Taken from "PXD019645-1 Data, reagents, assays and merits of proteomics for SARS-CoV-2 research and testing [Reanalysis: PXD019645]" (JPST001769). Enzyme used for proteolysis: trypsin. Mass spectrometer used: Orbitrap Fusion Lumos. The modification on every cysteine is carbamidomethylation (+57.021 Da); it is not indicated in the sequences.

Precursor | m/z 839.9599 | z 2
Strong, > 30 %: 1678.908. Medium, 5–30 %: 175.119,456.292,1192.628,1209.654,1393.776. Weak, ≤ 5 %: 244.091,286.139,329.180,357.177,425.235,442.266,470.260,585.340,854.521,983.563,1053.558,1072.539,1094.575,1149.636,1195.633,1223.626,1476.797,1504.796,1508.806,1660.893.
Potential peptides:
  LGDALPEEIREPALR, 99%
Monoisotopic mass: 1677.9050 Da
Mass error: +0.2 ppm
Matched intensity: 96%
Bonds covered: 9 of 14
Neutral mass: 1677.905 Da
Order not fixed by the main ion series: L1-G2, P6-E7, I9-R10, P12-L14
Annotated peaks: 175.12 y1, 244.09 internal GDA, 286.14 b3, 329.18 a4, 357.18 b4, 442.27 a5, 456.29 y4, 470.26 b5, 585.34 y5, 854.52 y7, 983.56 y8, 1094.58 b10, 1192.63 y10-17, 1195.63 a11, 1209.65 y10, 1223.63 b11, 1393.78 y12, 1476.80 a14, 1504.80 b14, 1508.81 y13, 1678.91 prec